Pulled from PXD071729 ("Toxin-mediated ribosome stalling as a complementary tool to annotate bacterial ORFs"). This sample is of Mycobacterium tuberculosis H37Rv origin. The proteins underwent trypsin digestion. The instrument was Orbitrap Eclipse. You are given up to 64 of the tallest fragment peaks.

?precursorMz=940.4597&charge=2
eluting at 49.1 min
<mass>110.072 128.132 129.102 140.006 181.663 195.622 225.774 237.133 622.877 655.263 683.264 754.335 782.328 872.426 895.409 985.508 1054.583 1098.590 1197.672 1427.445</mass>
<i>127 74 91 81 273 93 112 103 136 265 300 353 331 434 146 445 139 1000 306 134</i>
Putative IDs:
  GVNC[+57.0215]DHVLISETAHTAR, 0.90
Modifications: carbamidomethylation on C4
Formula: C77H126N26O27S
Matched intensity: 77%
Backbone bonds with an ion: 4 of 16
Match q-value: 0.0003
Protein: Adenosine kinase (adoK, P9WID5)
Location: 85-101
Organism: Mycobacterium tuberculosis
Stretches of unproven order: G1-H6, S10-R17
Peaks accounted for: 1098.59 -> y(10); 985.51 -> y(9); 872.43 -> y(8); 754.34 -> a(7); 782.33 -> b(7); 1197.67 -> y(11); 683.26 -> b(6); 655.26 -> a(6); 895.41 -> b(8); 110.07 -> imm H; 129.10 -> a(2)